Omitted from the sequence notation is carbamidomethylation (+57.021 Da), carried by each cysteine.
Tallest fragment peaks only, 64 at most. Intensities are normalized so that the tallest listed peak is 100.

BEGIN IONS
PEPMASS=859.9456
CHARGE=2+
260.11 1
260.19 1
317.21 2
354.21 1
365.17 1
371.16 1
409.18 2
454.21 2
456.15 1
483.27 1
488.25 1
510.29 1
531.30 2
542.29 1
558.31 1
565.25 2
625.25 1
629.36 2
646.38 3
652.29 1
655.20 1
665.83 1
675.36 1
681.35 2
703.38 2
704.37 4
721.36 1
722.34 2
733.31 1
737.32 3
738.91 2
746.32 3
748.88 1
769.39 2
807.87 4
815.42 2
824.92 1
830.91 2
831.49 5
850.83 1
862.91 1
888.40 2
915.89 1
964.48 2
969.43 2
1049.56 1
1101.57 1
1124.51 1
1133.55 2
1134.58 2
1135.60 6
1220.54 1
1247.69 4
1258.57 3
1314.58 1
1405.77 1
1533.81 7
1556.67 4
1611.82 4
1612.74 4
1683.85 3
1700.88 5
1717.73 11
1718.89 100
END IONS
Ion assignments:
260.19  y2+ +IK
317.21  y3+ +G
646.38  y6+ +ESL
703.38  y7+ +G
831.49  y8+ +K
1134.58  y11+ +STD
1247.69  y12+ +L
1405.77  y14+ +GT
738.91  y15++ +A
1533.81  y16+ +G
371.16  b5+
888.40  b10+
629.36  y6-NH3+
454.21  b6-H2O+
721.36  b16-H2O++
1718.89  parent+
Peptide: GQGAGTLSTDKGESLGIK
Reliability: 0.90
Mass error: -4.6 ppm; Intensity explained: 56%; Bonds covered: 11 of 17; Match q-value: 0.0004; Protein match: Cysteine and glycine-rich protein 1 (Csrp1, P97315); Location: 74-91; Precursor neutral mass: 1717.877 Da

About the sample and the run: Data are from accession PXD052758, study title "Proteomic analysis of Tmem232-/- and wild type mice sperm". The sample was taken from Mus musculus. Sample conditions: material: sperm from caudal epididymis; time: 8 weeks old; multiplexed genotypes: Tmem232 knockout and wild type. The proteins were cleaved with trypsin. MS/MS acquired on timsTOF Pro. Fragment peaks have been charge-reduced to 1+ wherever their charge could be determined.